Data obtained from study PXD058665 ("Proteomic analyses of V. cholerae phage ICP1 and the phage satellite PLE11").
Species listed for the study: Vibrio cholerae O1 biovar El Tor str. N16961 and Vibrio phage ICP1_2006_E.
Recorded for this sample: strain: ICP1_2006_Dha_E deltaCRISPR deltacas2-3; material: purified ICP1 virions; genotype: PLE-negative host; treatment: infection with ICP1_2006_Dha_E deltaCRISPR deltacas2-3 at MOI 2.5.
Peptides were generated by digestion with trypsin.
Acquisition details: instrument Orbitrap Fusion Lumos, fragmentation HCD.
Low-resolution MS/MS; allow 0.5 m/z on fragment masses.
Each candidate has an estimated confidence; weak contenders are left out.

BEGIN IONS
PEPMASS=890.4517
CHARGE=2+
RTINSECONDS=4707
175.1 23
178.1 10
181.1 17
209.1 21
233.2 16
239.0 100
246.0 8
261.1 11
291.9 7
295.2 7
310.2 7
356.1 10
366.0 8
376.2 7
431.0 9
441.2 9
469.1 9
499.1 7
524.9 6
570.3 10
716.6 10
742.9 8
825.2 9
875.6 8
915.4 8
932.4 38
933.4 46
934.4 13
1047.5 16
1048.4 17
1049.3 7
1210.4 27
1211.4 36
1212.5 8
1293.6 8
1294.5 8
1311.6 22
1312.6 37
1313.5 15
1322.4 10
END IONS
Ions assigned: y8 (932.4) | y1 (175.1) | y11 (1311.6) | a2 (233.2) | y9 (1047.5) | b2 (261.1) | b5 (570.3) | a4 (441.2) | b4 (469.1) | y11-17 (1294.5) | y11-18 (1293.6) | y7 (875.6) | y8-17 (915.4)
Candidate sequences:
#1 IFAHTYDGLNSLC(cam)LR | 99%
Mods: carbamidomethylation on C13
Calculated mass: 1778.8774 Da
Mass error: +6.4 ppm
Share of listed intensity explained: 29%
Backbone bonds with an ion: 7 of 14
Order taken from the database: I1-F2, A3-H4, L9-L14